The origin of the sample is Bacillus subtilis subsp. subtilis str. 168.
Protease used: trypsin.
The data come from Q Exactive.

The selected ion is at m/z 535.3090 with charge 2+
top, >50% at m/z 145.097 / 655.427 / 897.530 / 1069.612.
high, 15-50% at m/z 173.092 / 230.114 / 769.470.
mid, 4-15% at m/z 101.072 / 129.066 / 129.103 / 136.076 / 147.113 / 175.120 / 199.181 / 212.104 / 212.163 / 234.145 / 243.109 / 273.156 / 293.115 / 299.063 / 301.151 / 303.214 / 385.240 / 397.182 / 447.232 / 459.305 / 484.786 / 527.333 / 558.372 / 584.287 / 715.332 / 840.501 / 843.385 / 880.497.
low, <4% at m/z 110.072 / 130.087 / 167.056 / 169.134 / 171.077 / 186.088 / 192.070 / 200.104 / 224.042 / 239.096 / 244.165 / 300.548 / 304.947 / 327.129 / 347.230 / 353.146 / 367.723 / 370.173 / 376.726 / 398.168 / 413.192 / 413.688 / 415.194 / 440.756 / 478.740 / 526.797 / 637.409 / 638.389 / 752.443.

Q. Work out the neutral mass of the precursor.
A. Computed: 1068.603 Da. Method: (m/z − 1.00728) × 2.

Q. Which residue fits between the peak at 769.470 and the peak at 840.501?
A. The gap amounts to 71.031; the matching residue is alanine (A) at residue mass 71.037.

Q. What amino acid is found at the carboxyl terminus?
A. Lysine, K.

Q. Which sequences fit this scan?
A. TAGANPVGVRK
Confidence in the match: 99%

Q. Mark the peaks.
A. 101.072 = int. AG-CO | 129.066 = int. AG | 129.103 = y1-H2O | 130.087 = y1-NH3 | 145.097 = a2 | 147.113 = y1 | 173.092 = b2 | 186.088 = int. AN | 200.104 = int. AGA | 212.104 = b3-H2O | 230.114 = b3 | 243.109 = int. GAN | 273.156 = a4 | 301.151 = b4 | 303.214 = y2 | 376.726 = y7-NH3²⁺ | 385.240 = y7²⁺ | 397.182 = b5-H2O | 398.168 = b5-NH3 | 415.194 = b5 | 440.756 = y9-NH3²⁺ | 459.305 = y4 | 484.786 = y10²⁺ | 526.797 = precursor-NH3²⁺ | 558.372 = y5 | 655.427 = y6 | 752.443 = y7-NH3 | 769.470 = y7 | 840.501 = y8 | 880.497 = y9-NH3 | 897.530 = y9 | 1069.612 = precursor

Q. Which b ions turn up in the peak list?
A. b2, b3, b4 and b5.

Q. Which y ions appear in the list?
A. y1, y2, y4, y5, y6, y7, y8, y9 and y10.

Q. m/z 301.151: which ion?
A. The ion observed at m/z 301.151 is b4. It represents the first 4 residues (TAGA), charge 1+.